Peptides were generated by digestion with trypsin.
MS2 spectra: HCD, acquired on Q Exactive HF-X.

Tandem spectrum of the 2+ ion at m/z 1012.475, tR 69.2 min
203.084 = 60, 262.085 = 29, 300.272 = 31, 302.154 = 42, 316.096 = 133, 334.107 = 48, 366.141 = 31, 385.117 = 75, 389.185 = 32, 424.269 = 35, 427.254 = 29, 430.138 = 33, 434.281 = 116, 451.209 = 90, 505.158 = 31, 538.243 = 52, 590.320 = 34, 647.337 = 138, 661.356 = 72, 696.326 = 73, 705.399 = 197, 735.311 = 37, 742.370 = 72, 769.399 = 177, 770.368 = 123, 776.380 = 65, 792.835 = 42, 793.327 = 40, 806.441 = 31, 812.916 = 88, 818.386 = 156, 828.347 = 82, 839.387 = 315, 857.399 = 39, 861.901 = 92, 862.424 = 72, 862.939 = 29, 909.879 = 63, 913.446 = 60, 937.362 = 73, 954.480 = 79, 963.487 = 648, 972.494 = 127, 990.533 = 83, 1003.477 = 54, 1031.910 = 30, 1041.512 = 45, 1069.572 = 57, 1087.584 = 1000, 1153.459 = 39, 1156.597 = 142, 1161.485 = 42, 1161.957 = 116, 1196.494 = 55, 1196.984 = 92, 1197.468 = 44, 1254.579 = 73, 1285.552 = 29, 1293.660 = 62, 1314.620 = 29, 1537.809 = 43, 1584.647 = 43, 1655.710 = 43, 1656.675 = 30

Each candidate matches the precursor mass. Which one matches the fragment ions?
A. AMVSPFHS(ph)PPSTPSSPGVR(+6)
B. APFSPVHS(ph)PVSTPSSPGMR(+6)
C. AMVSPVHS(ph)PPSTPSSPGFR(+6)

Result: A, AMVSPFHS(ph)PPSTPSSPGVR(+6). Matches among the b and y ions: 14 for A, 0 for B and 5 for C.

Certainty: near certain
Peak assignments: 203.084 = b2; 302.154 = b3; 389.185 = b4; 434.281 = y4; 647.337 = y13-H3PO4++; 696.326 = y13++; 705.399 = y7; 742.370 = a7; 769.399 = y15-H3PO4++; 770.368 = b7; 806.441 = y8; 812.916 = y16-H3PO4++; 818.386 = y15++; 839.387 = b8-H3PO4; 861.901 = y16++; 937.362 = b8; 963.487 = p-H3PO4++; 990.533 = y10; 1003.477 = p-H2O++; 1069.572 = y11-H2O; 1087.584 = y11; 1156.597 = y12-H3PO4; 1254.579 = y12; 1293.660 = y13-H3PO4